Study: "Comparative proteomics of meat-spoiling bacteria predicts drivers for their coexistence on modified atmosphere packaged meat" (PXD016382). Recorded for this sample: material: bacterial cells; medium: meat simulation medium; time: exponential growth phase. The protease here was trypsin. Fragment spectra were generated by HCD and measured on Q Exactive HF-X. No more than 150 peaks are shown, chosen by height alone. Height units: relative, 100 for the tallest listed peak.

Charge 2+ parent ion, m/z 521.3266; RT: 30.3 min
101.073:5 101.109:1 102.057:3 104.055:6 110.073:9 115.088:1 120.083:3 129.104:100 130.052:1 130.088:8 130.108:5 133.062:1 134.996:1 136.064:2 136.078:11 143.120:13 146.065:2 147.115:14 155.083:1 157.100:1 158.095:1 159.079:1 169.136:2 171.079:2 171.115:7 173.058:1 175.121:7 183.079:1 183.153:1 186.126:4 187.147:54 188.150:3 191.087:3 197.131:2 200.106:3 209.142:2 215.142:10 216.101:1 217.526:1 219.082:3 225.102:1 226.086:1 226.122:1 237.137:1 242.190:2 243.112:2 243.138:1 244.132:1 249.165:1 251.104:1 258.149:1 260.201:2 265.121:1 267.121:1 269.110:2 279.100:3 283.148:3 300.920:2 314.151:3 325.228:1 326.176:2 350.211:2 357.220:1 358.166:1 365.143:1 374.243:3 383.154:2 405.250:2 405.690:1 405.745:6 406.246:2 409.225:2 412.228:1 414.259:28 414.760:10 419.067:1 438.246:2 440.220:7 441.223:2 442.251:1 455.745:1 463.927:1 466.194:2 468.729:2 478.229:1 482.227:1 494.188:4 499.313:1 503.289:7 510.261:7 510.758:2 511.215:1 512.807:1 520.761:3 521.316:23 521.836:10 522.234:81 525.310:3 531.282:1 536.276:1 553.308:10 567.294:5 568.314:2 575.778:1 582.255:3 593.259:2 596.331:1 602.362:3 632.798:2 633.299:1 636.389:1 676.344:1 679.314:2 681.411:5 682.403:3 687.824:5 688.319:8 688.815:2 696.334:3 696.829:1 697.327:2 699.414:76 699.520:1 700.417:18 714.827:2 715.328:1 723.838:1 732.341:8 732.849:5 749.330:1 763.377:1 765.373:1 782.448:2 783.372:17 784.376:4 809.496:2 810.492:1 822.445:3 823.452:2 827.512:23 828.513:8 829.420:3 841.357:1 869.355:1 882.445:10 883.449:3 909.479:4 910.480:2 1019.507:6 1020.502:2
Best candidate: TIKPVENIK
Conf.: 99%
Calculated monoisotopic mass: 1040.6230 Da; Taxon: Brochothrix thermosphacta; Measured neutral mass: 1040.639 Da
Assignments:
- imm(K), 101.109
- imm(E), 102.057
- y1-H2O, 129.104
- y1-NH3, 130.088
- y1-H2O M+1, 130.108
- y1, 147.115
- a2, 187.147
- a2 M+1, 188.150
- b2-H2O, 197.131
- b2, 215.142
- y2-H2O, 242.190
- y2, 260.201
- b3-H2O, 325.228
- int PVE, 326.176
- y6^2+, 350.211
- y3-NH3, 357.220
- y3, 374.243
- y7-H2O^2+, 405.250
- y7-NH3^2+, 405.745
- y7-NH3^2+ M+1, 406.246
- y7^2+, 414.259
- y7^2+ M+1, 414.760
- int PVEN, 440.220
- int PVEN M+1, 441.223
- y4, 503.289
- precursor-NH3^2+, 512.807
- int PVENI, 553.308
- y5, 602.362
- y6, 699.414
- y6 M+1, 700.417
- b7, 782.448
- y7-H2O, 809.496
- y7, 827.512
- y7 M+1, 828.513
Probably mixed in: VAQNMHVSEGTAYR (3+, m/z 521.59): b2 171.115, y1 175.121, y3 409.225, y5 567.294, y7 783.372, y8 882.445, y9 1019.507